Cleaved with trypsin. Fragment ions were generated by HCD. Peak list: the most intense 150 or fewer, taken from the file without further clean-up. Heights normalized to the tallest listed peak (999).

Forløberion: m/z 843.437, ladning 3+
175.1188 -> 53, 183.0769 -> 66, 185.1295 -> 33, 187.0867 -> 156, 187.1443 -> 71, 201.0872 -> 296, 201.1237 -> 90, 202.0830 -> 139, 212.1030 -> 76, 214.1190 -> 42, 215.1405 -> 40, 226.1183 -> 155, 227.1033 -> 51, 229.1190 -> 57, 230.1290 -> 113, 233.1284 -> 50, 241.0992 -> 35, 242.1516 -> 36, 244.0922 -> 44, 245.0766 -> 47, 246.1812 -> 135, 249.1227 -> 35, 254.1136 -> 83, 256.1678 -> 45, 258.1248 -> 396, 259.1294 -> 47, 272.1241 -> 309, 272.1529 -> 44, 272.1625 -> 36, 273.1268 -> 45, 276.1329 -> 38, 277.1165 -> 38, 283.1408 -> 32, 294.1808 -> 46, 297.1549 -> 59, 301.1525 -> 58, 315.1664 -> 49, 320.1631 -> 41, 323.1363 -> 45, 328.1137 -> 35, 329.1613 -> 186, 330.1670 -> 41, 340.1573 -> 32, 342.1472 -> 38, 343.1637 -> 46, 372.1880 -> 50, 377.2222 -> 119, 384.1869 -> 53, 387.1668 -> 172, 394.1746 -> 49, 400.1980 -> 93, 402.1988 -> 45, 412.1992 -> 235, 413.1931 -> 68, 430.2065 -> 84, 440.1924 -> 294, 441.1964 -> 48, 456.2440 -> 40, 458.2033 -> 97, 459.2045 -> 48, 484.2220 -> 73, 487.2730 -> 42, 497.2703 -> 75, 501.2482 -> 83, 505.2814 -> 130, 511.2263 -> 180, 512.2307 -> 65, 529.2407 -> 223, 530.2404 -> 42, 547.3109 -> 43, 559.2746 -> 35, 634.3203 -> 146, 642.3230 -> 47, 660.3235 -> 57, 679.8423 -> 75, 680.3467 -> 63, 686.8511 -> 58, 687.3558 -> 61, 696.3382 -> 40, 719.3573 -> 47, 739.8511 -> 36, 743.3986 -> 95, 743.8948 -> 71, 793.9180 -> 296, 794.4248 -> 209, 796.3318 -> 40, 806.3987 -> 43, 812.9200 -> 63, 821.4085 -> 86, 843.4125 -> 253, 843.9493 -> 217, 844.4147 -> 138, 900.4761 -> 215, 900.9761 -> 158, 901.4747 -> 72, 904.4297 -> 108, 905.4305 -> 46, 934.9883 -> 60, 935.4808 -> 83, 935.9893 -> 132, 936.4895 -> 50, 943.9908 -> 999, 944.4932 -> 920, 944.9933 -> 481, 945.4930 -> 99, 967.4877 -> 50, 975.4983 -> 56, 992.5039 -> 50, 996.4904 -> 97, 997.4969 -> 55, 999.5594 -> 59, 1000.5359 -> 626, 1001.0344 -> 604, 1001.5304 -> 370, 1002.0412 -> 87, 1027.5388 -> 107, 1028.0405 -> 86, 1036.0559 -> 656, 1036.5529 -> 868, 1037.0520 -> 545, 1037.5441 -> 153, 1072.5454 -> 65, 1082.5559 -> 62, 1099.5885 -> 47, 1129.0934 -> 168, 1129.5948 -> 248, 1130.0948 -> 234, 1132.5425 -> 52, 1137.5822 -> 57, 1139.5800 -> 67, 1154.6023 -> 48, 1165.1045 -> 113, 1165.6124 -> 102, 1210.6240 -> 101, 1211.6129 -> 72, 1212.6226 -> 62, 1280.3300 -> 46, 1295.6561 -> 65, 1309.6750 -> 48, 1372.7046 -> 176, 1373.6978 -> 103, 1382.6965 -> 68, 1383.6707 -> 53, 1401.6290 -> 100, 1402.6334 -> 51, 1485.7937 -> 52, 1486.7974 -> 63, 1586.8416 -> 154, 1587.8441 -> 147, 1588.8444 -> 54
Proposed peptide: EAAWAISNVTISGRPNQVEQMVK [0.99]
Molecular formula: C109H178N32O35S
Theoretical neutral mass: 2527.2853 Da
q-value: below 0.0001
Neutral mass: 2527.289 Da
Peaks accounted for: 943.9908 -> y17++, 944.4932 -> y17++ isotope, 1036.5529 -> y19++ isotope, 1036.0559 -> y19++, 1000.5359 -> y18++, 1001.0344 -> y18++ isotope, 1037.0520 -> y19++ 2nd isotope, 944.9933 -> y17++ 2nd isotope, 258.1248 -> int. AW, 1001.5304 -> y18++ 2nd isotope, 272.1241 -> b3, 201.0872 -> b2, 793.9180 -> y14++, 440.1924 -> b4-H2O, 1129.5948 -> y20++ isotope, 1130.0948 -> y20++ 2nd isotope, 529.2407 -> b5, 900.4761 -> y16++, 794.4248 -> y14++ isotope, 329.1613 -> int. AAW, 511.2263 -> b5-H2O, 1372.7046 -> y12, 1129.0934 -> y20++, 900.9761 -> y16++ isotope, 1586.8416 -> y14, 1587.8441 -> y14 isotope, 634.3203 -> y5, 202.0830 -> int. SN, 246.1812 -> y2, 935.9893 -> y17-NH3++ isotope, 505.2814 -> y4, 377.2222 -> y3, 230.1290 -> int. AW-CO, 1027.5388 -> y19-NH3++, 1373.6978 -> y12 isotope, 945.4930 -> y17++ 3rd isotope, 458.2033 -> b4, 743.3986 -> y13++, 400.1980 -> int. AAWA, 201.1237 -> int. IS, 1028.0405 -> y19-NH3++ isotope, 430.2065 -> a4, 501.2482 -> a5, 254.1136 -> b3-H2O, 935.4808 -> y17-NH3++, 212.1030 -> int. PN, 901.4747 -> y16++ 2nd isotope, 187.1443 -> int. TI-CO, 743.8948 -> y13++ isotope, 1139.5800 -> b11-NH3, 183.0769 -> b2-H2O, 1072.5454 -> y9, 512.2307 -> b5-H2O isotope, 1486.7974 -> y13 isotope, 687.3558 -> y12++ isotope, 934.9883 -> y17-H2O++, 297.1549 -> int. ISN-H2O, 686.8511 -> y12++, 301.1525 -> int. SNV, 229.1190 -> int. VE, 975.4983 -> y8, 1588.8444 -> y14 2nd isotope, 1485.7937 -> y13, 936.4895 -> y17-NH3++ 2nd isotope, 315.1664 -> int. ISN, 441.1964 -> b4-H2O isotope, 459.2045 -> b4 isotope, 642.3230 -> b6, 259.1294 -> int. AW isotope, 273.1268 -> b3 isotope, 402.1988 -> int. SNVT, 530.2404 -> b5 isotope, 214.1190 -> int. NV, 487.2730 -> y4-H2O, 330.1670 -> int. AAW isotope, 215.1405 -> int. TI, 272.1625 -> int. AIS, 185.1295 -> int. AI, 283.1408 -> int. SNV-H2O